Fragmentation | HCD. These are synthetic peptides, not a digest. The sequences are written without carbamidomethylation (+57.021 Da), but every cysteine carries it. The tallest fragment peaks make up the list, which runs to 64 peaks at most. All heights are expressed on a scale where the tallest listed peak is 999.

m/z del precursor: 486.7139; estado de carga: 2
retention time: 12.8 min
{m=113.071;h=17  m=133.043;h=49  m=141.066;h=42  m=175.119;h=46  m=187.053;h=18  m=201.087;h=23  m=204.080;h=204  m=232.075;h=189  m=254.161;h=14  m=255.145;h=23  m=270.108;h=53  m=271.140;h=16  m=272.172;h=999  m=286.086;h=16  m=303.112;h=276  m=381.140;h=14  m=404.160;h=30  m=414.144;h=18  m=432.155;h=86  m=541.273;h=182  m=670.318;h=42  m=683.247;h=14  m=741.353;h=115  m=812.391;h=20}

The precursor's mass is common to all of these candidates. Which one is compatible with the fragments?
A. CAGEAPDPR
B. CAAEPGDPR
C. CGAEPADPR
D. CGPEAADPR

Choice B, CAAEPGDPR.

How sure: 0.99
Interpreted peaks: 175.119 is y1 +R; 272.172 is y2 +P; 541.273 is y5 +PGD; 271.140 is y5++; 670.318 is y6 +E; 741.353 is y7 +A; 812.391 is y8 +A; 232.075 is b2 +CA; 303.112 is b3 +A; 432.155 is b4 +E; 254.161 is y2-H2O; 255.145 is y2-NH3; 414.144 is b4-H2O; 683.247 is b7-H2O; 133.043 is a1; 204.080 is a2; 404.160 is a4; 201.087 is internal-AE; 270.108 is internal-PGD